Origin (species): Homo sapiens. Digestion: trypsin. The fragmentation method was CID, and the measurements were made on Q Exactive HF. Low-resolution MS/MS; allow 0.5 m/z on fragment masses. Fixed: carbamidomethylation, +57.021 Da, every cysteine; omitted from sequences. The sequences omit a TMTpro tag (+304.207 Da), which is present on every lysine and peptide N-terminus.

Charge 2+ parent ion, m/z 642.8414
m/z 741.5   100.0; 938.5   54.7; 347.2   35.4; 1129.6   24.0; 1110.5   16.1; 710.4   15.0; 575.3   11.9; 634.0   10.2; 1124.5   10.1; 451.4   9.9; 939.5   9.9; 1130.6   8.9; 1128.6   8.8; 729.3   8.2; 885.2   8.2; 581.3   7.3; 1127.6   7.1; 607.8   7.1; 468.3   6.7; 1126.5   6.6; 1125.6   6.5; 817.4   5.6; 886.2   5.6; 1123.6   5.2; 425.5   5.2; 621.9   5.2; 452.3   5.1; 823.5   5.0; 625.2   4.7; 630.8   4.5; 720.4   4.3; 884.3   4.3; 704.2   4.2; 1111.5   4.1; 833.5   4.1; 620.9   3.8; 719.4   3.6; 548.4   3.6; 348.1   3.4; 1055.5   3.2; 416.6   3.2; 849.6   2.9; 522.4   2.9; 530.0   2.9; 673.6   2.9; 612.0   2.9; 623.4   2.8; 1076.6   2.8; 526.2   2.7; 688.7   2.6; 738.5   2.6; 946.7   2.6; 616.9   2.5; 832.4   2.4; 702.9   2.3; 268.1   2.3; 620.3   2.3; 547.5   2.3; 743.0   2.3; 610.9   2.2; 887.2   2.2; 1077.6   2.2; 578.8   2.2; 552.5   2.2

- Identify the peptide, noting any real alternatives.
  YIELDGDR
Estimated confidence: confident

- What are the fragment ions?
  y3 347.2
y5 575.3
y7 817.4
b1 468.3
b2 581.3
b3 710.4
b4 823.5
b5 938.5
b7 1110.5
precursor-H2O++ 634.0
b5 13C 939.5
b7 13C 1111.5

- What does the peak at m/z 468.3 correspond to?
  m/z 468.3 is b1: the first residue (Y), charge 1+.

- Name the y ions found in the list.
  y3, y5 and y7.

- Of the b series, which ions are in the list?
  b1, b2, b3, b4, b5 and b7.

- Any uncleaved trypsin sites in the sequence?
  It has none.